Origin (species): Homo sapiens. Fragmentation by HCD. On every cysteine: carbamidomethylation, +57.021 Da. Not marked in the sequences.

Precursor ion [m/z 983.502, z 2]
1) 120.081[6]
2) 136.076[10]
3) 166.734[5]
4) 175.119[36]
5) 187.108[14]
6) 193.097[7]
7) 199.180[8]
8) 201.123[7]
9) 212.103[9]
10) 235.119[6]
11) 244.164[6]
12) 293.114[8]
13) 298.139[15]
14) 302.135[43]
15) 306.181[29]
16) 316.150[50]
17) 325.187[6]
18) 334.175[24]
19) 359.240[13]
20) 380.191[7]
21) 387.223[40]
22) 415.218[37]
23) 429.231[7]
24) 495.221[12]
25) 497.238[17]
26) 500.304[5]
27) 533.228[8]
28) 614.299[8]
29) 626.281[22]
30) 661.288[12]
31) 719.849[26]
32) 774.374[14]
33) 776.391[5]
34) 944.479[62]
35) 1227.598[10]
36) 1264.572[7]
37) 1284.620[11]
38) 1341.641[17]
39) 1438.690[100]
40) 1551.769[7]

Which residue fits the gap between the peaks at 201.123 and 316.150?
Measured gap 115.027 versus residue mass 115.027: a match to aspartate (D).

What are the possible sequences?
ISDVLPGGPADGLLQENDR (confidence 99%)

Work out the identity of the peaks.
1438.690 y14, 944.479 y8, 316.150 b3, 302.135 int(SDV), 387.223 a4, 415.218 b4, 175.119 y1, 719.849 y14^2+, 1341.641 y13, 298.139 b3-H2O, 774.374 y6, 661.288 y5, 495.221 int(PGGPAD), 1284.620 y12, 1227.598 y11, 212.103 int(PGG), 533.228 y4, 614.299 y11^2+, 201.123 b2, 1551.769 y15, 380.191 int(PGGPA), 325.187 int(LPGG), 776.391 y15^2+

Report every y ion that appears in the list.
y1, y4, y5, y6, y8, y11, y12, y13, y14 and y15.

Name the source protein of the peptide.
Tight junction protein 2 (TJP2, Q9UDY2), residues 66 to 84.

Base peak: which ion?
m/z 1438.690 is labelled y14, which refers to the last 14 residues (PGGPADGLLQENDR), charge 1+.